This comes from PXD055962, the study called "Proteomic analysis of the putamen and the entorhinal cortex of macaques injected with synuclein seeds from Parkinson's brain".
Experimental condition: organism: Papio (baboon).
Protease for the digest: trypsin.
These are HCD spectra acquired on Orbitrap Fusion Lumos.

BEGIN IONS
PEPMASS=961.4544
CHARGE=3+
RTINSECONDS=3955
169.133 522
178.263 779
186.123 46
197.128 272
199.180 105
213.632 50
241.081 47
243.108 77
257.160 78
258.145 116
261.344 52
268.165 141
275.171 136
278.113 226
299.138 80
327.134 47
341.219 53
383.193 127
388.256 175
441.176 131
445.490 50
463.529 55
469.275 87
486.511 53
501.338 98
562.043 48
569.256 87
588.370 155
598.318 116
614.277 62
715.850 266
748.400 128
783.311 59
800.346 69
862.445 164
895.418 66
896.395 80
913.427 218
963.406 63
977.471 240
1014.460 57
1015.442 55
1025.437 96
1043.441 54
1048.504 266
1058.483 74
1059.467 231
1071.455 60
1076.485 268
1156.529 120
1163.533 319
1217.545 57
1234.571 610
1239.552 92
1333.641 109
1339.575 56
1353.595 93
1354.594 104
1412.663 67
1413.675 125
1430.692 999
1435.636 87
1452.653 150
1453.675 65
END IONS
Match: LLNQEEGEYYNVPVADADNC[+57.0215]SLLQK 99%
Molecular formula: C124H192N32O45S
Calculated mass: 2881.3440 Da
Mass error: -0.9 ppm
Protein: Protein kinase C (PRKCG, A0A0A0MVI8)
Residues whose order the peaks leave open: L1-N3, E6-E8, Q24-K25
Explained peaks: {"y2": 275.171, "y3": 388.256, "y4": 501.338, "y5": 588.370, "y6": 748.400, "y7": 862.445, "y8": 977.471, "y9": 1048.504, "y10": 1163.533, "y11": 1234.571, "y12": 1333.641, "y13": 1430.692, "y13^2": 715.850, "b3": 341.219, "b4": 469.275, "b5": 598.318, "b8": 913.427, "b9": 1076.485, "b10": 1239.552, "b11": 1353.595, "b12": 1452.653, "y2-H2O": 257.160, "y2-NH3": 258.145, "y11-NH3": 1217.545, "y13-NH3": 1413.675, "b8-H2O": 895.418, "b8-NH3": 896.395, "b9-H2O": 1058.483, "b9-NH3": 1059.467, "b12-NH3": 1435.636, "a2": 199.180, "int. VP-CO": 169.133, "int. VP": 197.128, "int. NQ": 243.108, "int. PVA": 268.165, "int. YN": 278.113, "int. YY-CO": 299.138, "int. YY": 327.134, "int. PVAD": 383.193, "int. YYN": 441.176, "int. PVADAD": 569.256, "b11 isotope": 1354.594}